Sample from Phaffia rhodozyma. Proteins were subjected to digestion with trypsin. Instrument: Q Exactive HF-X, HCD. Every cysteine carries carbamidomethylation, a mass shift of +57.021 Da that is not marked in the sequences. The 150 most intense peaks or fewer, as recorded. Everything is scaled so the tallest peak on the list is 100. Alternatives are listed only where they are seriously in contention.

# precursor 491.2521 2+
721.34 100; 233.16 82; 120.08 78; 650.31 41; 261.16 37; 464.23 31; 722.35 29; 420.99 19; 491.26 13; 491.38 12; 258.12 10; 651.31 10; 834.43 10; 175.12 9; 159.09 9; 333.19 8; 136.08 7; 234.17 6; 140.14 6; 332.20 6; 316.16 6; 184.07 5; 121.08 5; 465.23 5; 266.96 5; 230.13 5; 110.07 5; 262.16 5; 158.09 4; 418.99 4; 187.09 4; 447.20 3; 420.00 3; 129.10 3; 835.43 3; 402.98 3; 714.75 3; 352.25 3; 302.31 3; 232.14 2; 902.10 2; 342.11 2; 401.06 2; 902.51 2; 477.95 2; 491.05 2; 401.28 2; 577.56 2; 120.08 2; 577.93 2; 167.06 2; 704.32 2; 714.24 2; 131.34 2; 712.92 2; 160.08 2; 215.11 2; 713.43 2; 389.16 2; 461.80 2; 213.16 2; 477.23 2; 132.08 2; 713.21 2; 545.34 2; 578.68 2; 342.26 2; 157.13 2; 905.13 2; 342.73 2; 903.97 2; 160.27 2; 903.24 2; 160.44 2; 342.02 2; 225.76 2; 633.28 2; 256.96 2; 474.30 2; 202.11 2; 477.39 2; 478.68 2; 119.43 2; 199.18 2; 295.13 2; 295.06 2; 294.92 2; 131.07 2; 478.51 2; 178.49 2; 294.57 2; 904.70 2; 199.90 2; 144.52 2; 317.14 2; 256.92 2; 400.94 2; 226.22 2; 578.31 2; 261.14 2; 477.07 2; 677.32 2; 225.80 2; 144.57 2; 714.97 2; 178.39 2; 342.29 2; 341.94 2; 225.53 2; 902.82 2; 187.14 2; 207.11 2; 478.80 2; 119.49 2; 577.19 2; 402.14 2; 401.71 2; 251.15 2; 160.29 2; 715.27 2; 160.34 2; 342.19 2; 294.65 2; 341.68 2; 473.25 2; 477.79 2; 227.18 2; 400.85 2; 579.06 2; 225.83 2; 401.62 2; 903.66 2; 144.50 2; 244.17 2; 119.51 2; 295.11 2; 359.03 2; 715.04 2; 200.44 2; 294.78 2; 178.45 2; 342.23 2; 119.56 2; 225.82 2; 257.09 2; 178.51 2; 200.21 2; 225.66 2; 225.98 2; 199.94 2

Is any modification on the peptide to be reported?
The answer is no.

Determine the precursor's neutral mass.
In daltons, 980.490, from (m/z − 1.00728) × 2.

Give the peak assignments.
175.12 is y1 +R, 232.14 is y2 +G, 333.19 is y3 +T, 464.23 is y4 +M, 650.31 is y5 +W, 721.34 is y6 +A, 834.43 is y7 +L, 261.16 is b2 +FL, 332.20 is b3 +A, 158.09 is y1-NH3, 215.11 is y2-NH3, 316.16 is y3-NH3, 447.20 is y4-NH3, 633.28 is y5-NH3, 317.14 is y5-NH3 2+, 704.32 is y6-NH3, 233.16 is a2, 230.13 is AW-CO internal, 258.12 is AW internal, 389.16 is AWM internal, 120.08 is imm. F, 159.09 is imm. W, 121.08 is imm. F isotope, 234.17 is a2 isotope, 262.16 is b2 isotope, 465.23 is y4 isotope, 651.31 is y5 isotope, 722.35 is y6 isotope, 835.43 is y7 isotope

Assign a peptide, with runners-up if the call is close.
FLAWMTGR
Assignment confidence: high, 99%

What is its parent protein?
asparagine--tRNA ligase (A0A0F7SR02), residues 570 to 577.

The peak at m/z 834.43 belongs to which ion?
The ion observed at m/z 834.43 is y7. It represents the last 7 residues (LAWMTGR), charge 1+.

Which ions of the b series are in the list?
b2 and b3.

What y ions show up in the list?
y1, y2, y3, y4, y5, y6 and y7.